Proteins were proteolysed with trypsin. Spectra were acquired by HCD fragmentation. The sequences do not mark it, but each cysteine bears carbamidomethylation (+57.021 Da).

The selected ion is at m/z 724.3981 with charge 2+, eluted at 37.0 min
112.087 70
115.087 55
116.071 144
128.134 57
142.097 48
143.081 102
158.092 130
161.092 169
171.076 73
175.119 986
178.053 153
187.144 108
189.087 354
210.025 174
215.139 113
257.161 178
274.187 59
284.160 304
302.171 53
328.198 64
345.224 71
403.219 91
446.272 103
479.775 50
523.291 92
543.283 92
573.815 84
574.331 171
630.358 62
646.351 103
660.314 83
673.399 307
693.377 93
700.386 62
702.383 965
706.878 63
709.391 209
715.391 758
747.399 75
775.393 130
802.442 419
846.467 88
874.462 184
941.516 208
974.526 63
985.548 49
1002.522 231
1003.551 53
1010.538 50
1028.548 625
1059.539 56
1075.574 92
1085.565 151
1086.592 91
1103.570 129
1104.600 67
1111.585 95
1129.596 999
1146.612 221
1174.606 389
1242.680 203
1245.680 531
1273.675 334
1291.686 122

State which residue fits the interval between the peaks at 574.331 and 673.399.
A residue mass of 99.068, that of valine (V), matches the observed gap of 99.068.

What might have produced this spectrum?
STITSREVQTAVR [99%]

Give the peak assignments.
1129.596 is y10-17; 175.119 is y1; 715.391 is precursor-18^2; 1028.548 is y9-17; 1245.680 is a12; 802.442 is y7; 1174.606 is b11; 189.087 is b2; 1273.675 is b12; 673.399 is y6; 284.160 is b3-18; 1002.522 is b9; 1146.612 is y10; 941.516 is y8-17; 1242.680 is y11-17; 874.462 is b8; 257.161 is y2-17; 574.331 is y5; 161.092 is a2; 1085.565 is b10-18; 775.393 is b7; 158.092 is y1-17; 1103.570 is b10; 215.139 is TI internal; 187.144 is TI-28 internal; 646.351 is b6; 446.272 is y4; 543.283 is b10-18^2; 523.291 is y9^2; 1075.574 is a10; 403.219 is b4; 846.467 is a8; 573.815 is y10^2; 747.399 is a7; 171.076 is b2-18; 345.224 is y3; 112.087 is imm. R-17; 328.198 is y3-17; 974.526 is a9; 630.358 is y11^2; 274.187 is y2; 302.171 is b3; 479.775 is y8^2

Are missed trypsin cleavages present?
No cut occurred after R6, so the count is 1.

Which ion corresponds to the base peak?
m/z 1129.596 is due to y10-17, that is, the last 10 residues (TSREVQTAVR), charge 1+ after loss of ammonia.